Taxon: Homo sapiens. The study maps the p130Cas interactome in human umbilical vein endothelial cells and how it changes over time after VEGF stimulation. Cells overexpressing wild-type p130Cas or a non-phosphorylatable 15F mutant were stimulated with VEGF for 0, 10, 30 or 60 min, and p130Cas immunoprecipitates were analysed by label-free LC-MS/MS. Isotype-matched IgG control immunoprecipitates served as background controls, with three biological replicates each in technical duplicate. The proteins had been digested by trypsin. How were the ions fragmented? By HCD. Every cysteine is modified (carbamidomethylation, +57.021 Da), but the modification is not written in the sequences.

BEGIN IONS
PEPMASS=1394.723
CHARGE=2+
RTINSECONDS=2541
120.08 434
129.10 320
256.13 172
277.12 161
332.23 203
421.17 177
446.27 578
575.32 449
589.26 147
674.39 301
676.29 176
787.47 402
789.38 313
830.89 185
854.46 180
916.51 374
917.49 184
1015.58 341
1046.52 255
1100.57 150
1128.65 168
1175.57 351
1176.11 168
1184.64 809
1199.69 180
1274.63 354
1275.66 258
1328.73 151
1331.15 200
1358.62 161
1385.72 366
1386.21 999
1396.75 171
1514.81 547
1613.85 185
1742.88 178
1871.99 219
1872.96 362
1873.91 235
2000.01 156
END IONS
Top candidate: SGFEPASLKEEVGEEAIVELVENGKK, 99%
Modifications: none | Source protein: Myosin-9 (MYH9, P35579) | Position in protein: 39-64 | Precursor neutral mass: 2787.431 Da
Labelled peaks:
120.08	Imm-F
129.10	y(1)-H2O+
256.13	PAS internal
277.12	FE internal
332.23	y(3)+
421.17	b(4)+
446.27	y(4)+
575.32	y(5)+
589.26	b(6)+
674.39	y(6)+
676.29	b(7)+
787.47	y(7)+
789.38	b(8)+
830.89	b(16)++
916.51	y(8)+
1015.58	y(9)+
1046.52	b(10)+
1128.65	y(10)+
1175.57	b(11)+
1176.11	y(22)-NH3++
1184.64	y(22)++
1199.69	y(11)+
1274.63	b(12)+
1328.73	y(12)+
1385.72	p-H2O++
1386.21	p-NH3++
1514.81	y(14)+
1613.85	y(15)+
1871.99	y(17)+
1872.96	b(18)+